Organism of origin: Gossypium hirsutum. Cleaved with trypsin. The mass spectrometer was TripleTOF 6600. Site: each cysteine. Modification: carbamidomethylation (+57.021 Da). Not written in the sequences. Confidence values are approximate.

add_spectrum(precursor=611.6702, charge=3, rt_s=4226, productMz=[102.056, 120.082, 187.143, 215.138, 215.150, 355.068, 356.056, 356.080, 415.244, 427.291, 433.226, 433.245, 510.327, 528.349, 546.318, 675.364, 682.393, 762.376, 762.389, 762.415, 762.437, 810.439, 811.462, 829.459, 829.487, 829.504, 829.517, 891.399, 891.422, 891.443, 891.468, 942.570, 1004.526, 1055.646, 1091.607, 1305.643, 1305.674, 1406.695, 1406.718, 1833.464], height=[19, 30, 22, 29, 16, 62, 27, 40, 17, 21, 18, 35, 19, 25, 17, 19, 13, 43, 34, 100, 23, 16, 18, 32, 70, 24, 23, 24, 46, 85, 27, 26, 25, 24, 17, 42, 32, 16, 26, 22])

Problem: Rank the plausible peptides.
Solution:
1) ITIVTPGFIESEITQGK, 0.99

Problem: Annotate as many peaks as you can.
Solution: Imm-E 102.06, Imm-F 120.08, a2 187.14, b2 215.14, b4 427.29, y4 433.25, b5-18 510.33, b5 528.35, y5 546.32, y6 675.36, y7 762.39, b8-18 811.46, b8 829.49, y8 891.44, b9 942.57, y9 1004.53, y12 1305.67, y13 1406.72

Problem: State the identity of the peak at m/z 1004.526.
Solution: m/z 1004.526 is identified as y9, representing the last 9 residues (IESEITQGK), charge 1+.

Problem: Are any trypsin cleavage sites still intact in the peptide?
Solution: Missed sites: 0.